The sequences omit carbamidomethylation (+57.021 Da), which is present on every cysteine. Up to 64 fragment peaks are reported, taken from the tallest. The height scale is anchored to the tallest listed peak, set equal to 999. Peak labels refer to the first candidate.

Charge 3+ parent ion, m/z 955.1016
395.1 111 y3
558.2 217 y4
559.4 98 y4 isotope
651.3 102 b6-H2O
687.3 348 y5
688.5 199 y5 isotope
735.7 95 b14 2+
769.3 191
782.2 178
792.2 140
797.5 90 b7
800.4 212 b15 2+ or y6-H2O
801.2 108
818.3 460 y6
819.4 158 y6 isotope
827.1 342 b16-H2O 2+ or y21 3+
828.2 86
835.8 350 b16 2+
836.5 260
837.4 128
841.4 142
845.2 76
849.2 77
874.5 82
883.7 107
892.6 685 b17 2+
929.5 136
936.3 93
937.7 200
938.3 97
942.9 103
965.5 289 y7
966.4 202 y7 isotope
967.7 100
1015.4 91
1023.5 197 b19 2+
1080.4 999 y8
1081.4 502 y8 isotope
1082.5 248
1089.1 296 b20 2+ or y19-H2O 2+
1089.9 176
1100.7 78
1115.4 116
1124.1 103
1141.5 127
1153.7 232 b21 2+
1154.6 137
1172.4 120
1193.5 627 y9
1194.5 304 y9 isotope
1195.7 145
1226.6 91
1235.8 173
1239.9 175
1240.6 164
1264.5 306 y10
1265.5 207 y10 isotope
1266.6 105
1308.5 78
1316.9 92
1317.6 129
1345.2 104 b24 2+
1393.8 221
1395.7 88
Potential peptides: {"EAGKPWKEADADTAEAIDFMEYYGR": "99%"}
Elemental formula: C127H183N31O43S | Calculated mass: 2862.2807 Da | Precursor error: +0.8 ppm | Explained intensity: 61% | Observed mass: 2862.283 Da | Order taken from the database: E1-K7, E8-A14, Y23-G24

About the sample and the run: Organism: Thermaerobacillus caldiproteolyticus. Conditions of this sample: strain: 1A02591; material: culture supernatant (secretome); medium: casein medium (0.3% casein, 0.2% yeast extract, artificial seawater, pH 7.5); time: 12 h growth at 55°C; extract: TCA/acetone precipitated proteins, trypsin digest; genome: JAEILW000000000. Protease used: trypsin. Instrument: LTQ Orbitrap Elite; fragmentation: CID. Low-resolution MS/MS; allow 0.5 m/z on fragment masses.